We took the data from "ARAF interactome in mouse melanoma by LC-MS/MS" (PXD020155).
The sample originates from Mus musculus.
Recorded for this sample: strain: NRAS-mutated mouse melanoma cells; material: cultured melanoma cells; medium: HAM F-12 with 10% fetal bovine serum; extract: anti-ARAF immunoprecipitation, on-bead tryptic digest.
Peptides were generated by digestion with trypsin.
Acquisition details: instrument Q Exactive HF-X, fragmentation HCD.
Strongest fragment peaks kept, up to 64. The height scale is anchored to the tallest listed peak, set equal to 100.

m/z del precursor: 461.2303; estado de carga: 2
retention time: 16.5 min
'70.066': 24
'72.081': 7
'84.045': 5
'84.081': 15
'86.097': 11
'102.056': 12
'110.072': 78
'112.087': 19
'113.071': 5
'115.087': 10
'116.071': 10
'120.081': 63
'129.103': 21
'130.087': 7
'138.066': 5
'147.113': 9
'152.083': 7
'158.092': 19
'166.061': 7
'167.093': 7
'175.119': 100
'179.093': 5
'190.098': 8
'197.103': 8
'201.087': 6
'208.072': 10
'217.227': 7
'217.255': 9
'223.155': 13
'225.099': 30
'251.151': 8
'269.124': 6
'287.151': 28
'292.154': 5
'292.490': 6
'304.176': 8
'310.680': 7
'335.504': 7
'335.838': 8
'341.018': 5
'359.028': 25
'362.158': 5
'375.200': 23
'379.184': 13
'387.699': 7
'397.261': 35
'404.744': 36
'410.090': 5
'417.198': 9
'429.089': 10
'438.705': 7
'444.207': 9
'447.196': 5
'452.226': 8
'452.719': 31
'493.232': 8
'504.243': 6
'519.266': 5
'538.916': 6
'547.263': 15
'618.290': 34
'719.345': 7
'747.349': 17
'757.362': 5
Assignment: FRNEAER
Confidence: secure, 99%
Modified residues: none | Formula: C38H60N14O13 | Precursor error: -0.4 ppm | Intensity explained: 44% | Bonds covered: 6 of 6 | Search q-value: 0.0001 | From protein: HECT domain E3 ubiquitin protein ligase 4 (Hectd4, E9Q2E4) | Organism: Mus musculus | Precursor neutral mass: 920.446 Da
Fragment annotation: imm. E-H2O (84.045), imm. E (102.056), imm. R-NH3 (112.087), imm. F (120.081), y1-NH3+ (158.092), y1+ (175.119), b2-NH3+ (287.151), b2+ (304.176), y3+ (375.200), y6-NH3++ (379.184), y6++ (387.699), precursor-H2O++ (452.226), precursor-NH3++ (452.719), y4+ (504.243), a4+ (519.266), b4+ (547.263), b5+ (618.290), a6+ (719.345), b6+ (747.349), y6-NH3+ (757.362)